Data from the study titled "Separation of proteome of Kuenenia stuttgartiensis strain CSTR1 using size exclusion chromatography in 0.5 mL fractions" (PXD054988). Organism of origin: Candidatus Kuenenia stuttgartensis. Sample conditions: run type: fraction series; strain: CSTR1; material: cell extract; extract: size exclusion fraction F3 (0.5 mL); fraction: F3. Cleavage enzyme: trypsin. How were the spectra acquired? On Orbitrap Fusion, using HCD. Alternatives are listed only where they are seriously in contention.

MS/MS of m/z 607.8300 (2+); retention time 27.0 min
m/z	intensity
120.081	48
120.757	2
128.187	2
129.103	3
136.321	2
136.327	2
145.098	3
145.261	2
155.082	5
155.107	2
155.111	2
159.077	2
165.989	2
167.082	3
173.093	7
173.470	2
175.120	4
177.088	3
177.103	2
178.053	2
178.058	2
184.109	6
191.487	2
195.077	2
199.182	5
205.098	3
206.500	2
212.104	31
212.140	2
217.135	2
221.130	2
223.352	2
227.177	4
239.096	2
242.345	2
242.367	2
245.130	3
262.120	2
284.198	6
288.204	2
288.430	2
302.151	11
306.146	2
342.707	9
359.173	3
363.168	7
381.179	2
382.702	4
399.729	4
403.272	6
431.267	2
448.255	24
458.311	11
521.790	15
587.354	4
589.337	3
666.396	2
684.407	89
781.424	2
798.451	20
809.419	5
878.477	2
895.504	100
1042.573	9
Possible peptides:
1. ATFPNPEGLLR (99%)
Chemical formula: C55H87N15O16
Calculated monoisotopic mass: 1213.6455 Da
Error: -0.1 ppm
Backbone bonds with an ion: 8 of 10
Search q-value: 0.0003
Peaks accounted for:
120.081	48	immonium F
120.757	2	none
128.187	2	none
129.103	3	none
136.321	2	none
136.327	2	none
145.098	3	a2+
145.261	2	none
155.082	5	b2-H2O+
155.107	2	none
155.111	2	none
159.077	2	none
165.989	2	none
167.082	3	none
173.093	7	b2+
173.470	2	none
175.120	4	y1+
177.088	3	none
177.103	2	none
178.053	2	none
178.058	2	none
184.109	6	int(PN-CO)
191.487	2	none
195.077	2	none
199.182	5	int(LL-CO)
205.098	3	none
206.500	2	none
212.104	31	int(PN)
212.140	2	none
217.135	2	int(FP-CO)
221.130	2	none
223.352	2	none
227.177	4	int(LL)
239.096	2	none
242.345	2	none
242.367	2	none
245.130	3	int(FP)
262.120	2	none
284.198	6	int(GLL)
288.204	2	y2+
288.430	2	none
302.151	11	b3-H2O+
306.146	2	none
342.707	9	y6++
359.173	3	int(FPN)
363.168	7	none
381.179	2	none
382.702	4	none
399.729	4	y7++
403.272	6	none
431.267	2	none
448.255	24	y8++
458.311	11	y4+
521.790	15	y9++
587.354	4	y5+
589.337	3	none
666.396	2	y6-H2O+
684.407	89	y6+
781.424	2	y7-NH3+
798.451	20	y7+
809.419	5	none
878.477	2	y8-NH3+
895.504	100	y8+
1042.573	9	y9+